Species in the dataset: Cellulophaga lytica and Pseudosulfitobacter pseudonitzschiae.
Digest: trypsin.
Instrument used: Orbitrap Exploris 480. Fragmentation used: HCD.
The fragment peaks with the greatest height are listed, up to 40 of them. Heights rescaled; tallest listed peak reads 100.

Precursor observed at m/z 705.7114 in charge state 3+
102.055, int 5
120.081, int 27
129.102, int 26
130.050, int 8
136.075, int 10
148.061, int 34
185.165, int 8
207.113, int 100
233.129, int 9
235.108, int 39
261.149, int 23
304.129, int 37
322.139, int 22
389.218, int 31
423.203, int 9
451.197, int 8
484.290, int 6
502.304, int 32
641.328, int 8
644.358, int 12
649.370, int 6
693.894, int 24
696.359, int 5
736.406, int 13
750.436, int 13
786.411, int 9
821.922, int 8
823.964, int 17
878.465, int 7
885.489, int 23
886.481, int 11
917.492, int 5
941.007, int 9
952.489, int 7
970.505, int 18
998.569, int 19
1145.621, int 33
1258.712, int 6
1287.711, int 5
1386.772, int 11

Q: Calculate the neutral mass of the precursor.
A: 2114.112 Da, where the mass equals 3 times (m/z − 1.00728).

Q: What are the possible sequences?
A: SFSFPYKIPNGFKEIVLE
Estimated confidence: 0.99

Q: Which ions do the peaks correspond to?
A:
ion	m/z
y(1)+	148.061
y(2)+	261.149
y(10)+	1145.621
y(11)+	1258.712
y(12)+	1386.772
y(12)++	693.894
y(14)++	823.964
y(16)++	941.007
b(2)+	235.108
b(3)+	322.139
b(8)+	970.505
b(14)++	821.922
b(15)++	878.465
y(1)-H2O+	130.050
y(8)-NH3+	917.492
b(3)-H2O+	304.129
b(4)-H2O+	451.197
b(8)-H2O+	952.489
a(2)+	207.113
internal PYK	389.218
internal PYKI	502.304
imm E	102.055
imm F	120.081
imm Y	136.075